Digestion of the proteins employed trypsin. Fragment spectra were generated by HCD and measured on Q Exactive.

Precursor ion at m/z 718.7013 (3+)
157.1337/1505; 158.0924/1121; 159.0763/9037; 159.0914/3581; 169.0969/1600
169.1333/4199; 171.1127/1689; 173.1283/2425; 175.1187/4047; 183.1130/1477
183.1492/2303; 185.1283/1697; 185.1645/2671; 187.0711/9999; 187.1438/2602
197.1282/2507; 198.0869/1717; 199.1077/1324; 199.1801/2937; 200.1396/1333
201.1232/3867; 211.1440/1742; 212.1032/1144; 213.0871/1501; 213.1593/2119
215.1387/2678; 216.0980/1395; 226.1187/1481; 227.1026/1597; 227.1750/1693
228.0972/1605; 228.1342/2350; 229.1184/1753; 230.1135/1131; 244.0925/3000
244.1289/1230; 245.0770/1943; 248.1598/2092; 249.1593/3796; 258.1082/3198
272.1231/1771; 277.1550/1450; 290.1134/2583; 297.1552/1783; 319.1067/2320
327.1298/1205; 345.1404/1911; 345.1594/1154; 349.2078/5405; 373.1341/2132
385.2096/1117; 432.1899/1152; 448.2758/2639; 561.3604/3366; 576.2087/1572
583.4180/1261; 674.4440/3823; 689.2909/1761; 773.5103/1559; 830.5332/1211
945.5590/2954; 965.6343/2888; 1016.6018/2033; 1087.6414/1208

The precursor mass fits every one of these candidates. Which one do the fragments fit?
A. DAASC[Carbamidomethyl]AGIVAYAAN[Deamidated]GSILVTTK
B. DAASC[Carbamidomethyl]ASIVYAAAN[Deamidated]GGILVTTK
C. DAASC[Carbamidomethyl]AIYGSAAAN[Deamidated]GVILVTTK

Candidate C: DAASC[Carbamidomethyl]AIYGSAAAN[Deamidated]GVILVTTK.

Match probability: 0.99
Matched peaks:
b2: 187.0711
a2: 159.0763
y3: 349.2078
y6: 674.4440
y5: 561.3604
b3: 258.1082
int AN[Deamidated]G: 244.0925
y9: 945.5590
y4: 448.2758
int ASC[Carbamidomethyl]: 319.1067
y2: 248.1598
y10: 1016.6018
b4: 345.1404
int N[Deamidated]GV: 272.1231
b7: 689.2909
int GSA-H2O: 198.0869
b6: 576.2087
y7: 773.5103
int GSA: 216.0980
y8: 830.5332
y11: 1087.6414
b4-H2O: 327.1298
int C[Carbamidomethyl]AI: 345.1594
int SC[Carbamidomethyl]AI: 432.1899
a3: 230.1135
int N[Deamidated]GVI: 385.2096